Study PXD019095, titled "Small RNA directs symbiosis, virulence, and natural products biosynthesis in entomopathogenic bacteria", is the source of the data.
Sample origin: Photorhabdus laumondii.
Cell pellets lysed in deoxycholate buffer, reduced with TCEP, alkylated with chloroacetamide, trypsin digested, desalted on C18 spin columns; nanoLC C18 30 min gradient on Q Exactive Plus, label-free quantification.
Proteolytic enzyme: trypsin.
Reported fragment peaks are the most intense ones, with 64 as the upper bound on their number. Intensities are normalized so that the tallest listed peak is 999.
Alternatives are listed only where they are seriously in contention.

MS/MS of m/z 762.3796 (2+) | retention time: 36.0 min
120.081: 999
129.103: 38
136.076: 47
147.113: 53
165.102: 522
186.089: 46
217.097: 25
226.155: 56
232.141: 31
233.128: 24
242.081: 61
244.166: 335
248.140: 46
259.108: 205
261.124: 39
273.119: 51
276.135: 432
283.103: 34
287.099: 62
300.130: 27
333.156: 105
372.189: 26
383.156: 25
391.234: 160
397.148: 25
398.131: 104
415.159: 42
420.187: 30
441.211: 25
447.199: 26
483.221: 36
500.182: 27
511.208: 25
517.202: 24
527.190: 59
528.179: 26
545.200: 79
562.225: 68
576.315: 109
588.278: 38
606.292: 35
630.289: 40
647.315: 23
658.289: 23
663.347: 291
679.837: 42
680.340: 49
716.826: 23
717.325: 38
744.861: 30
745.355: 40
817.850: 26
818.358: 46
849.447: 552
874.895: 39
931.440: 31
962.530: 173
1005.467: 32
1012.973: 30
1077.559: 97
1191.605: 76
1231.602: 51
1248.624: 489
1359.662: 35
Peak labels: 120.081: imm(F), 129.103: y1-H2O, 147.113: y1, 186.089: int. QG, 226.155: y2-H2O, 244.166: y2, 248.140: a2, 259.108: b2-NH3, 273.119: int. SGQ, 276.135: b2, 287.099: int. GND, 300.130: int. QGN, 333.156: b3, 372.189: int. VSGQ, 391.234: y3, 415.159: int. QGND, 420.187: int. SGQF, 447.199: b4, 545.200: b5-NH3, 562.225: b5, 576.315: y5, 658.289: b6-NH3, 663.347: y6, 679.837: y13-H2O²⁺, 680.340: y13-H2O²⁺ iso1, 849.447: y8, 962.530: y9, 1005.467: b10, 1077.559: y10, 1191.605: y11, 1231.602: y12-NH3, 1248.624: y12
Ranking: {"FQGNDISVSGQFPK": 0.99}
Mods: none | Error: +2.0 ppm | Intensity explained: 75% | Bonds covered: 11 of 13 | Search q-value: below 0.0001 | Protein: Thiol peroxidase (tpx, A0A6L9JIW6) | Location: 7-20 | Species: Photorhabdus laumondii | Precursor neutral mass: 1522.745 Da | Residues the ladder does not order: F1-Q2, S7-V8